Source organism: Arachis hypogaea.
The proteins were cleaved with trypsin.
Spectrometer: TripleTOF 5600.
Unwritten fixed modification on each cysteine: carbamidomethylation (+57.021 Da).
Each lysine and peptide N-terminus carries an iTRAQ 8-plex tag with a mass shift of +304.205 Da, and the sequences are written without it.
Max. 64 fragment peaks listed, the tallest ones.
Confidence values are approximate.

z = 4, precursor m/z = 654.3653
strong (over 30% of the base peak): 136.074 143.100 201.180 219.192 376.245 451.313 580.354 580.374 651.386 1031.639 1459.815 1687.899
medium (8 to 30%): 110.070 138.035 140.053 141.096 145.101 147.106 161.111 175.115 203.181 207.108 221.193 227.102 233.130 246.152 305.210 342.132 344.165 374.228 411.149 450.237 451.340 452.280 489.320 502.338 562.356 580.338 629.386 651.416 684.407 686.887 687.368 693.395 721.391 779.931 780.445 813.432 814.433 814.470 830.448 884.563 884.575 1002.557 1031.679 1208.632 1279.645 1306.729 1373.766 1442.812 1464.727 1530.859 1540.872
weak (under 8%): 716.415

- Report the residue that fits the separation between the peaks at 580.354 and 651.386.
  Delta = 71.032; match: alanine (A) (residue mass 71.037).

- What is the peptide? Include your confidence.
    FKFPEN[+0.9840]SVELYAEK	high, 95%

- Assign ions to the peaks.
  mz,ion
136.074,immonium Y
227.102,PE internal
305.210,whole tag
451.313,y1+
452.280,b1+
562.356,y2-H2O+
580.354,y2+
580.374,KF internal
629.386,b5++
651.386,y3+
686.887,b6++
721.391,b7-H2O++
779.931,b8++
814.470,y4+
884.575,b2+
1031.639,b3+
1459.815,b7+
1540.872,b8-H2O+
1687.899,b9+

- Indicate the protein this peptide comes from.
  KH type-2 domain-containing protein (Ahy_A03g013881, A0A445DWK8), residues 77 to 90.

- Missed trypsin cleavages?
  The count is 1, after K2.

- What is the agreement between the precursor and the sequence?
  Since the calculated m/z is 654.3687, the error works out to -5.2 ppm.